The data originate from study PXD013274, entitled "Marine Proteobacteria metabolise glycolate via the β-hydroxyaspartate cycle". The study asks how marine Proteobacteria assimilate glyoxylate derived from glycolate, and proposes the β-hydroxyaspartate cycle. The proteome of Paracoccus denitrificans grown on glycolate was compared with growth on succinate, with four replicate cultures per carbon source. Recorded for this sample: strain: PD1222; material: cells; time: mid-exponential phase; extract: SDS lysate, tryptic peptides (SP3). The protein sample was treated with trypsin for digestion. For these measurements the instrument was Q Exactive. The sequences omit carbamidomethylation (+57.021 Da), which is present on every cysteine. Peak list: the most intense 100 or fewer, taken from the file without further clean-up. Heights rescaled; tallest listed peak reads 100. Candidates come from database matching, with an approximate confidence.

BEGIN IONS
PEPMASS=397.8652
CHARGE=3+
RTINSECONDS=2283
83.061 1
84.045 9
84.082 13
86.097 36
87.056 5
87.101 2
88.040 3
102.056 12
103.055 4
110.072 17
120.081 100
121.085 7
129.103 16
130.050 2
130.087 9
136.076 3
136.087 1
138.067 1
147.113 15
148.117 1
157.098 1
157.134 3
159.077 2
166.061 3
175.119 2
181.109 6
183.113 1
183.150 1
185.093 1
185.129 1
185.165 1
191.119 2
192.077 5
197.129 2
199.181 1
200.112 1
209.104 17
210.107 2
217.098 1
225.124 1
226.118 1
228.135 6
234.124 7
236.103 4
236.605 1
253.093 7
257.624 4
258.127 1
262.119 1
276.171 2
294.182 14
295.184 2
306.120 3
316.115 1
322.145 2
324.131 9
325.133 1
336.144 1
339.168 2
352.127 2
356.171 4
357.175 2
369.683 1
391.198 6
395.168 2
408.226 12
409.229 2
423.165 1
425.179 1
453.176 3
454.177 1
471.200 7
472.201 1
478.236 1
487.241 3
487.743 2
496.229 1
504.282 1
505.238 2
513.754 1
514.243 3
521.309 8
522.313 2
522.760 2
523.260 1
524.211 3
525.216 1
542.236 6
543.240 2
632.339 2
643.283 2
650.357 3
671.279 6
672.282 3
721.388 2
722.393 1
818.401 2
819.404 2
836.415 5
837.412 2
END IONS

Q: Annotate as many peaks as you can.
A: 84.045 -> imm. E-H2O, 84.082 -> imm. K-NH3, 86.097 -> imm. L/I, 87.056 -> imm. N, 87.101 -> imm. L/I M+1, 88.040 -> imm. D, 102.056 -> imm. E, 110.072 -> imm. H, 120.081 -> imm. F, 121.085 -> imm. F M+1, 129.103 -> y1-H2O, 130.087 -> y1-NH3, 147.113 -> y1, 148.117 -> y1 M+1, 181.109 -> internal AH-CO, 191.119 -> a2, 209.104 -> internal AH, 210.107 -> internal AH M+1, 228.135 -> internal LN, 234.124 -> internal NF-CO, 236.103 -> b4++, 236.605 -> b4++ M+1, 253.093 -> internal HD, 262.119 -> internal NF, 276.171 -> y2-H2O, 294.182 -> y2, 295.184 -> y2 M+1, 316.115 -> internal DAE, 324.131 -> internal AHD, 325.133 -> internal AHD M+1, 336.144 -> b6++, 339.168 -> internal ELN-H2O, 356.171 -> b3, 357.175 -> internal ELN, 391.198 -> y3-NH3, 395.168 -> internal AHDA, 408.226 -> y3, 409.229 -> y3 M+1, 453.176 -> internal HDAE, 454.177 -> internal HDAE M+1, 471.200 -> b4, 472.201 -> b4 M+1, 478.236 -> y8-H2O++, 487.241 -> y8++, 487.743 -> y8++ M+1, 504.282 -> y4-NH3, 513.754 -> y9-H2O++, 514.243 -> a5, 521.309 -> y4, 522.313 -> y4 M+1, 522.760 -> y9++, 523.260 -> y9++ M+1, 542.236 -> b5, 543.240 -> b5 M+1, 632.339 -> y5-H2O, 643.283 -> a6, 650.357 -> y5, 671.279 -> b6, 672.282 -> b6 M+1, 721.388 -> y6, 722.393 -> y6 M+1, 818.401 -> y7-H2O, 819.404 -> y7-H2O M+1, 836.415 -> y7, 837.412 -> y7 M+1

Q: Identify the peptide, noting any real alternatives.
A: FAHDAELNFK
Probability: 99%